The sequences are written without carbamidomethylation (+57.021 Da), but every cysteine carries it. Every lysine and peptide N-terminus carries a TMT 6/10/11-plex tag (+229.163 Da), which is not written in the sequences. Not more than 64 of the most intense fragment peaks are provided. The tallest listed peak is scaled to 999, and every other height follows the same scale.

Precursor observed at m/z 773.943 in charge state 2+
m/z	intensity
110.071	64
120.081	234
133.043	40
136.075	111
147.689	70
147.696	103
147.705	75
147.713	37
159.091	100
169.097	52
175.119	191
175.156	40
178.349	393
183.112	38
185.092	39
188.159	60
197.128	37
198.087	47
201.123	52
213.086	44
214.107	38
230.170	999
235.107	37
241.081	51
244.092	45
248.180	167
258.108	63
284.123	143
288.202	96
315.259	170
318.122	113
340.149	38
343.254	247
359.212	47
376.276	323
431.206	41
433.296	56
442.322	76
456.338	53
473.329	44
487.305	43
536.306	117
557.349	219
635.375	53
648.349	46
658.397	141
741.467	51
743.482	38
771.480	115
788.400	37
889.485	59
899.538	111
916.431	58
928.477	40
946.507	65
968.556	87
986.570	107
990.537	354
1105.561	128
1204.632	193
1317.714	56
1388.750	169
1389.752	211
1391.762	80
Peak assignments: 133.043 [Imm-C(cam)]; 175.119 [y1]; 230.170 [whole tag]; 315.259 [a1]; 318.122 [y2-NH3]; 343.254 [b1]; 431.206 [y3-NH3]; 442.322 [b2]; 557.349 [b3]; 648.349 [y5]; 658.397 [b4]; 743.482 [a5]; 771.480 [b5]; 889.485 [y7]; 899.538 [b6]; 968.556 [b7-H2O]; 986.570 [b7]; 990.537 [y8]; 1105.561 [y9]; 1204.632 [y10]
Proposed peptide: IVDTLQSIICR
Confidence in the match: 99%
Competing matches: none found
Molecular formula: C64[13C]4H120N17[15N]O20S
Calculated mass: 1545.8752 Da
Explained intensity: 48%
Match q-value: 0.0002
From protein: Sec1 family domain-containing protein 2 (Scfd2, Q8BTY8)
Position in protein: 85-95
Protein's organism: Mus musculus
Precursor neutral mass: 1545.871 Da
Stretches of unproven order: I8-C10

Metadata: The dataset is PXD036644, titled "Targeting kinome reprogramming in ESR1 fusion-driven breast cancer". Organisms in this study: Homo sapiens and Mus musculus. The sample: material: patient-derived xenograft tumor; clinical group: ER-positive breast cancer; fraction: 05. Digestion of the proteins employed trypsin. The peptide ions were fragmented by HCD; the mass spectrometer was LTQ Orbitrap.